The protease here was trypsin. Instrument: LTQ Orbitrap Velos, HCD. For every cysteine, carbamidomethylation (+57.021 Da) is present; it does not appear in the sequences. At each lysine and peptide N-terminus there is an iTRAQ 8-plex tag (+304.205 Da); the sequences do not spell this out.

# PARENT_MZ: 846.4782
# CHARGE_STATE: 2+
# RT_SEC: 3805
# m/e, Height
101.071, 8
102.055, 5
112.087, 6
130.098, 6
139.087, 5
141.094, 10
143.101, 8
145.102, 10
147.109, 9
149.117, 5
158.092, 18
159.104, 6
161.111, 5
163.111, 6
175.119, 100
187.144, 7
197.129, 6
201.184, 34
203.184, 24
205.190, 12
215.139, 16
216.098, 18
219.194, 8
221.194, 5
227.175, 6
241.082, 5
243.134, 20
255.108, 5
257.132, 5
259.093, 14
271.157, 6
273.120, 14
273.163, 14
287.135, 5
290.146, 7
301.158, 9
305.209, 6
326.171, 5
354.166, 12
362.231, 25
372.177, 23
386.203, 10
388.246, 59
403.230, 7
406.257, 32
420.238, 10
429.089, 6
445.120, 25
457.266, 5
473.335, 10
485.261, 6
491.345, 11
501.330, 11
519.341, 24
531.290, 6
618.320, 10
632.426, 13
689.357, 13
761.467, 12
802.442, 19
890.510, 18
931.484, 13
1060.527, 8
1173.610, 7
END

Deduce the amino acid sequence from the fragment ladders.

Neutral mass 1690.942 Da (precursor m/z 846.4782, 2+).

Reading from the C-terminal end, the y series starts at water plus a proton (19.018):
y1 175.119: +156.101 = R
y2 290.146: +115.027 = D
y3 403.230: +113.084 = L/I
y4 531.290: +128.060 = Q
y5 618.320: +87.030 = S
y6 689.357: +71.037 = A
y7 802.442: +113.085 = L/I
y8 931.484: +129.042 = E
y9 1060.527: +129.043 = E
y10 1173.610: +113.083 = L/I
Gap from the last y ion to MH+: 518.34 = a gap that fits L/I + T, after taking off the terminal +304.21 (order open)

b-ion series, N-terminus onward, starting at 1.007 (a proton):
b1 406.257: +405.250 = T with the terminal +304.21
b2 519.341: +113.084 = L/I
b3 632.426: +113.085 = L/I
b4 761.467: +129.041 = E
b5 890.510: +129.043 = E

Matched to TLLEELASQLDR, 1690.941 Da calc. These steps cannot tell L from I.

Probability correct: 99%
Fragment ions:
mz,ion
175.119,y1
290.146,y2
403.230,y3
531.290,y4
618.320,y5
689.357,y6
802.442,y7
931.484,y8
1060.527,y9
1173.610,y10
406.257,b1
519.341,b2
632.426,b3
761.467,b4
890.510,b5
158.092,y1-NH3
273.120,y2-NH3
386.203,y3-NH3
501.330,b2-H2O
491.345,a2
215.139,int LE-CO
216.098,int SQ
227.175,int LL
241.082,int EE-H2O
243.134,int LE
259.093,int EE
287.135,int ASQ
354.166,int LEE-H2O
372.177,int LEE
485.261,int LLEE
101.071,imm. Q
102.055,imm. E
112.087,imm. R-NH3
305.209,intact tag